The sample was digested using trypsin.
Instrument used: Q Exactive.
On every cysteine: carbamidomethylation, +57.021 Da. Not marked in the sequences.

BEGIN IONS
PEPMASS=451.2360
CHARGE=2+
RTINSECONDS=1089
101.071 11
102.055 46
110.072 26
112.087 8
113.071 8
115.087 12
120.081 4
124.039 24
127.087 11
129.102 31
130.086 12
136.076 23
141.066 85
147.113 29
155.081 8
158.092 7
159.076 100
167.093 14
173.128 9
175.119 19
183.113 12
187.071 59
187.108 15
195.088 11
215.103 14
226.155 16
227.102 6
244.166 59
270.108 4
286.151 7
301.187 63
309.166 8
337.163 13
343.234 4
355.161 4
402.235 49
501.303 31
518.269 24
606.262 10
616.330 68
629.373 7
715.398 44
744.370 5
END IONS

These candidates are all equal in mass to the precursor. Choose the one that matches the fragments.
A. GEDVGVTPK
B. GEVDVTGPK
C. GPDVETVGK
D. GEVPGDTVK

Answer: B

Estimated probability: 0.99
Fragment ions: 159.076: a2 | 616.330: y6 | 301.187: y3 | 244.166: y2 | 187.071: b2 | 402.235: y4 | 102.055: Imm-E | 715.398: y7 | 501.303: y5 | 129.102: y1-H2O | 147.113: y1 | 226.155: y2-H2O | 187.108: VD-CO internal | 215.103: VD internal | 130.086: y1-NH3 | 127.087: GP-CO internal | 155.081: GP internal